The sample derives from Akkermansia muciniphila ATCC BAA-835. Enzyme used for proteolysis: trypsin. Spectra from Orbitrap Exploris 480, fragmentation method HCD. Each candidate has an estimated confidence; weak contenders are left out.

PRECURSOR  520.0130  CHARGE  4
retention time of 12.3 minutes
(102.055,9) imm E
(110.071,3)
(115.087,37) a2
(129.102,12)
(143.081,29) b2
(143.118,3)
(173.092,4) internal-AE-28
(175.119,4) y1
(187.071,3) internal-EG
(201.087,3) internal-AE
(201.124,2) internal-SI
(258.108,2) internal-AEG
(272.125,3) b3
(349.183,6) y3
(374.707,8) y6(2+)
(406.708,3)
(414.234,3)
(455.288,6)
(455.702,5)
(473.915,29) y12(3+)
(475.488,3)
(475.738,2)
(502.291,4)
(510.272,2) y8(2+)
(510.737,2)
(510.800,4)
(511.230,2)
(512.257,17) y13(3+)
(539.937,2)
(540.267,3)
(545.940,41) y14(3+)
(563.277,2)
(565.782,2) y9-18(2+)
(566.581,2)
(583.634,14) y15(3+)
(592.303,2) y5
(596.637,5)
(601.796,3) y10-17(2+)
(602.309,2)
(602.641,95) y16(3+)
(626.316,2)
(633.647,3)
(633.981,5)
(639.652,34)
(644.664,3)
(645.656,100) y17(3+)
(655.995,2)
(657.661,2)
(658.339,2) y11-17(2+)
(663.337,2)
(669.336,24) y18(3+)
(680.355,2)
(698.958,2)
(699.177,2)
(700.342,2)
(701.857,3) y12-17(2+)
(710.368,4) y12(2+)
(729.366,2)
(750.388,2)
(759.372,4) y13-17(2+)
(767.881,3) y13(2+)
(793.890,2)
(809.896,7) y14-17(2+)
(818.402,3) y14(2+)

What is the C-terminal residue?
R = arginine.

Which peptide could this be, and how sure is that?
AAEGLTDSIAERDRKDSSR
Confidence: almost certain
Could also be: none close

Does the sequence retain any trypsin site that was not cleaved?
The count is 3, after R12, R14 and K15.

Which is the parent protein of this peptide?
Cytidylate kinase (cmk, B2UPF4), residues 156 to 174.

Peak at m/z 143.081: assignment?
The ion at m/z 143.081 is b2, corresponding to the first 2 residues (AA), charge 1+.